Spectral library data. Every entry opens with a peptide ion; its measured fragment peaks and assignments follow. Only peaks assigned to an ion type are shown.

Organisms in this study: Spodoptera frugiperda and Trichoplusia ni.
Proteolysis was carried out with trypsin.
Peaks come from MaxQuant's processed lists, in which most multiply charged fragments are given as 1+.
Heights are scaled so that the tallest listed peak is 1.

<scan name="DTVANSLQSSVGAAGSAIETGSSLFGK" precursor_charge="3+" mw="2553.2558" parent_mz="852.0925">
<x>129.102 147.112 189.087 198.088 199.071 201.123 204.134 215.139 216.097 217.082 243.134 273.119 298.140 316.151 351.204 387.188 464.290 501.232 551.320 588.265 638.351 683.334 695.374 701.346 796.420 811.390 812.386 898.435 907.454 916.438 925.464 985.461 1038.546 1109.579 1141.544 1159.559 1196.613 1212.576 1235.630 1253.638 1324.684 1434.717 1452.729</x>
<RelativeIntensity>0.05 0.05 0.08 0.08 0.10 0.05 0.22 0.04 0.07 0.16 0.05 0.05 0.43 0.20 0.31 0.15 0.07 0.08 0.14 0.08 0.12 0.18 0.38 0.05 0.58 0.05 0.06 0.06 0.18 0.05 1.00 0.12 0.77 0.27 0.05 0.07 0.21 0.05 0.10 0.65 0.12 0.05 0.22</RelativeIntensity>
<ion>"y1-H2O" "y1" "a2" "internal QS-H2O" "b2-H2O" "internal TV" "y2" "internal IE-CO" "internal QS" "b2" "internal IE" "internal ANS" "b3-H2O" "b3" "y3" "b4" "y4" "b5" "y5" "b6" "y6" "b7-H2O" "y7" "b7" "y8" "b8-H2O" "b8-NH3" "b9-H2O" "y9-H2O" "b9" "y9" "b10-H2O" "y10" "y11" "b12-H2O" "b12" "y12" "b13-H2O" "y13-H2O" "y13" "y14" "y16-H2O" "y16"</ion>
</scan>
Conf.: firm

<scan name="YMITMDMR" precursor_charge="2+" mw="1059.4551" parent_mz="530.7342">
<x>136.076 158.092 175.119 215.138 267.117 295.111 306.160 552.227 653.275 766.359 897.406</x>
<RelativeIntensity>0.43 0.02 0.08 0.05 0.64 0.22 0.52 0.16 0.59 1.00 0.20</RelativeIntensity>
<ion>"imm(Y)" "y1-NH3" "y1" "internal IT" "a2" "b2" "y2" "y4" "y5" "y6" "y7"</ion>
</scan>
Conf.: firm

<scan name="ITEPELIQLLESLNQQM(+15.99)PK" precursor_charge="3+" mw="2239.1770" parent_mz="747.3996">
<x>187.144 197.128 215.139 227.103 244.165 326.169 340.188 391.201 453.271 683.362 697.361 761.359 924.508 961.471 1037.582 1090.516 1203.605</x>
<RelativeIntensity>0.23 0.64 0.18 0.18 0.28 0.22 0.36 0.35 0.22 0.78 0.23 1.00 0.65 0.38 0.31 0.75 0.34</RelativeIntensity>
<ion>"a2" "b2-H2O" "b2" "internal EP" "y2" "b3-H2O" "internal PEL" "y3" "internal PELI" "b6" "y6-CH4SO" "y6" "b8" "y8" "b9" "y9" "y10"</ion>
</scan>
Conf.: firm

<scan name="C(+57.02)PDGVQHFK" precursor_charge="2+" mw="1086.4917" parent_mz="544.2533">
<x>120.081 129.102 130.087 133.043 147.113 258.092 294.182 373.118 397.668 431.241 455.232 715.390 830.416 927.467 1087.504</x>
<RelativeIntensity>0.05 0.09 0.06 0.32 0.19 0.09 0.32 0.08 0.10 0.25 0.10 0.32 0.54 0.91 1.00</RelativeIntensity>
<ion>"imm(F)" "y1-H2O" "y1-NH3" "a1" "y1" "b2" "y2" "b3" "b7++" "y3" "y8-H2O++" "y6" "y7" "y8" "p"</ion>
</scan>
Conf.: firm